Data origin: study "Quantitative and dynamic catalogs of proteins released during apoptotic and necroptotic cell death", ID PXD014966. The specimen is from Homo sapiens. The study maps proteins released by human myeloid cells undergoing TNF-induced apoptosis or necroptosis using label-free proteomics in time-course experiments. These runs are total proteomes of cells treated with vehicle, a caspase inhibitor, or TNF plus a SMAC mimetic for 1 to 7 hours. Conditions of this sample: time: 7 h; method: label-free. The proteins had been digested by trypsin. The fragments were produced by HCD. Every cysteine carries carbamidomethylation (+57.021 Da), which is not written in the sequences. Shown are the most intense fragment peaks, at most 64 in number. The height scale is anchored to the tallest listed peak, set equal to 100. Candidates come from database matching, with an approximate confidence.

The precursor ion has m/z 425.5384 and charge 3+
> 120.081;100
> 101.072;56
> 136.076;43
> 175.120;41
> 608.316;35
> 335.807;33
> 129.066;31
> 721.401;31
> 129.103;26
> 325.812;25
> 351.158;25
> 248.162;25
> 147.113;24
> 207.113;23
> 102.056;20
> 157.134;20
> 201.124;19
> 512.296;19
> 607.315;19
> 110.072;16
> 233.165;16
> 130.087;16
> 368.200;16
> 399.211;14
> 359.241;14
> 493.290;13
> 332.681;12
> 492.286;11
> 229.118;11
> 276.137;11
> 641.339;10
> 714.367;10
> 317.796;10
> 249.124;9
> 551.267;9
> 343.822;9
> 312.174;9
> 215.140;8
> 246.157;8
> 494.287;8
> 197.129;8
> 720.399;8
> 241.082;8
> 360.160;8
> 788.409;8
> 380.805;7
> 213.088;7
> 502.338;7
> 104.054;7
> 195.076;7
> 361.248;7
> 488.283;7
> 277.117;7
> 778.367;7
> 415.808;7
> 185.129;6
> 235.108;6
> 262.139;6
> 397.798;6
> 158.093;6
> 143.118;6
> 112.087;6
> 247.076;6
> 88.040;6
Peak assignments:
- y1, 175.12
- y3, 399.21
- y4, 512.30
- y5, 641.34
- y6, 788.41
- y1-17, 158.09
- y4-18, 494.29
- b2-18, 241.08
- a1, 102.06
- Imm-D, 88.04
- Imm-H, 110.07
- Imm-R-17, 112.09
- Imm-F, 120.08
Hits:
#1 EEDLFELSHR	99%
Modifications: none; Theoretical neutral mass: 1273.5939 Da; Precursor mass error: -0.4 ppm; Explained intensity: 26%; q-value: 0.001; Taxon: Homo sapiens; Order not shown by the fragments: E1-L4, S8-H9
Further peaks fit a co-eluting peptide: GALDMLTK (2+, m/z 424.73): b2 129.07, y1 147.11, y2 248.16, y3 361.25, y4 492.29, y5 607.32, y6 720.40